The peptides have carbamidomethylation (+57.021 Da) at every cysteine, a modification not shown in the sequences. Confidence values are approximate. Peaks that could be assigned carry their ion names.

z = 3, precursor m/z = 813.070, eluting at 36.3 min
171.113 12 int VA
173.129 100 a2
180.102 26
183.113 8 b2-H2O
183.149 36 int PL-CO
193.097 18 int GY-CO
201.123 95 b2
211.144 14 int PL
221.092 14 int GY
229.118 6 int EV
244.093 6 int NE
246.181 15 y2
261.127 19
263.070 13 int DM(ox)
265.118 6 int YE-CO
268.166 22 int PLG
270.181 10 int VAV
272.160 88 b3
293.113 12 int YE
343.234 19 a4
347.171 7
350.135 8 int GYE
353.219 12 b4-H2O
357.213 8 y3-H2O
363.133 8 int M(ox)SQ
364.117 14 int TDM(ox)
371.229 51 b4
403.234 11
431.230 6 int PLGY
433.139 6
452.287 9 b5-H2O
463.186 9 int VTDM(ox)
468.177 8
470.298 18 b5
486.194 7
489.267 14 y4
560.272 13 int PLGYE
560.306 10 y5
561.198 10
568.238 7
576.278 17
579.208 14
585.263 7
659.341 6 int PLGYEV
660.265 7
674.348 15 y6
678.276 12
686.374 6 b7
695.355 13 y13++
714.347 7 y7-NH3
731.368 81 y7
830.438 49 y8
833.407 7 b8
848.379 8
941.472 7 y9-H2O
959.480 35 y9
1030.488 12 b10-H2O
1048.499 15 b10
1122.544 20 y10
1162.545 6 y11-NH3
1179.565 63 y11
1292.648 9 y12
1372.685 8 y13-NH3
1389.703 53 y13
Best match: TVAVVTDM(ox)SQPLGYEVGNANEVK (99%)
PTMs: oxidation on M8 | Elemental formula: C104H169N27O38S | Calculated mass: 2436.1843 Da | Explained intensity: 87% | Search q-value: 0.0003 | Neutral mass: 2436.188 Da | Residues whose order the peaks leave open: T1-V2, T6-D7, S9-Q10, N20-E21, V22-K23

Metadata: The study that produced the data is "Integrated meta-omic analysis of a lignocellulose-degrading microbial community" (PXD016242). The sample: organism: SEM1b microbial consortium (Ruminiclostridium thermocellum, Coprothermobacter proteolyticus, Methanothermobacter thermautotrophicus and others); material: cells from culture; medium: spruce cellulose medium; time: 23 h. Digest: trypsin. Recorded with HCD fragmentation (instrument: Q Exactive).